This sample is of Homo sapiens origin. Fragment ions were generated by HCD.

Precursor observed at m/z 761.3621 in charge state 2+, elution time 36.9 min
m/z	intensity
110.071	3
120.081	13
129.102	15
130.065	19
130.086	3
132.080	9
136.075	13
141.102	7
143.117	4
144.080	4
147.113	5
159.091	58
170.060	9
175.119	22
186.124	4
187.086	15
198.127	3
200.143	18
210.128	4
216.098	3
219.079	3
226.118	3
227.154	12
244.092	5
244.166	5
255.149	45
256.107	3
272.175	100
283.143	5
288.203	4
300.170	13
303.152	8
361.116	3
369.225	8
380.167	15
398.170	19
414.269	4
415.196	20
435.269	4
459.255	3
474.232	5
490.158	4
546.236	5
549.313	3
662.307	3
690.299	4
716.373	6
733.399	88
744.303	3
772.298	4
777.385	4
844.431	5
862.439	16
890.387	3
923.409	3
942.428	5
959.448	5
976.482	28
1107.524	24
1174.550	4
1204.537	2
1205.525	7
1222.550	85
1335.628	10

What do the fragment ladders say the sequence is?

A neutral mass of 1520.710 Da follows from the precursor at m/z 761.3621 with charge 2+.

Reading the y ions from the C-terminus, with water plus a proton (19.018) as the start:
y1 175.119: +156.101 = R
y2 288.203: +113.084 = L/I
y3 435.269: +147.066 = F
y4 549.313: +114.044 = N
y6 733.399: +184.086 = a gap, perhaps P + S
y7 862.439: +129.040 = E
y8 976.482: +114.043 = N
y9 1107.524: +131.042 = M
y10 1222.550: +115.026 = D
y11 1335.628: +113.078 = L/I
What is left from the last y ion to MH+: 186.09 = W

From the N-terminus, the b series, with one proton (1.007) as its origin:
b2 300.170: +299.163 = a gap, perhaps L/I + W
b3 415.196: +115.026 = D
b4 546.236: +131.040 = M

So far the sequence reads WLDMNE{184.086}NFLR, with masses in place of the unread parts. L = Leu or Ile.

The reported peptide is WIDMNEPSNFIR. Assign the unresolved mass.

The gap of 184.086 is PS, calculated 184.085.
Peptide mass: 1520.708 Da (calculated).

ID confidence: confident, 99%
Annotated peaks: y1 (175.119); y2 (288.203); y3 (435.269); y4 (549.313); y6 (733.399); y7 (862.439); y8 (976.482); y9 (1107.524); y10 (1222.550); y11 (1335.628); b2 (300.170); b3 (415.196); b4 (546.236); y6-17 (716.373); y7-18 (844.431); y8-17 (959.448); y10-18 (1204.537); y10-17 (1205.525); b6-17 (772.298); a2 (272.175); int NE-28 (216.098); int NE (244.092); int DMN (361.116); int DMNE (490.158); imm F (120.081); imm W (159.091)